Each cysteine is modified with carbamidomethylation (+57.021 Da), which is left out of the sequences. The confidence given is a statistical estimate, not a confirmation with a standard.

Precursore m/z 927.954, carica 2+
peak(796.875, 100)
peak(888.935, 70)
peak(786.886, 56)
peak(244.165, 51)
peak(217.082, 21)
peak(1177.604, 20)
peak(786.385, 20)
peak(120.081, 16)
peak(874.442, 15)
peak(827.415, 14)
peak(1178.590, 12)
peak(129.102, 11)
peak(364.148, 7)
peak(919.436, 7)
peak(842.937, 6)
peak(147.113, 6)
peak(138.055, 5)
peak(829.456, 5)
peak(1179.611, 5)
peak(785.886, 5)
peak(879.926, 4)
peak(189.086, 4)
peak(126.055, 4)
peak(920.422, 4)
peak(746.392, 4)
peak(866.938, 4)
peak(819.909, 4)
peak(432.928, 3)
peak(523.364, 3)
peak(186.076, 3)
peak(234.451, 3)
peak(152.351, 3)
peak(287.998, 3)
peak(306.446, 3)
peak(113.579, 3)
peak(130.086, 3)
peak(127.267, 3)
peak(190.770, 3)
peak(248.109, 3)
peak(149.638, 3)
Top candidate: SEFSQVSNFFTHSLPK
Estimated probability: 90%
Mods: none
Molecular formula: C85H123N21O26
Calculated monoisotopic mass: 1853.8948 Da
Explained intensity: 31%
Bond coverage: 6 of 15
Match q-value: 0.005
Organism: Macaca mulatta
Precursor neutral mass: 1853.893 Da
Peak annotations: 120.08 = immonium F, 129.10 = y1-H2O+, 130.09 = y1-NH3+, 147.11 = y1+, 189.09 = a2+, 217.08 = b2+, 244.17 = y2+, 364.15 = b3+, 746.39 = y13++, 819.91 = y14++, 829.46 = y7+, 919.44 = p-NH3++, 1177.60 = y10+

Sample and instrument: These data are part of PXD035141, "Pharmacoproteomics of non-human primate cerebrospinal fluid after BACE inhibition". The sample derives from Macaca mulatta. The proteins were cleaved with trypsin. Instrument: Q Exactive (fragmentation by HCD).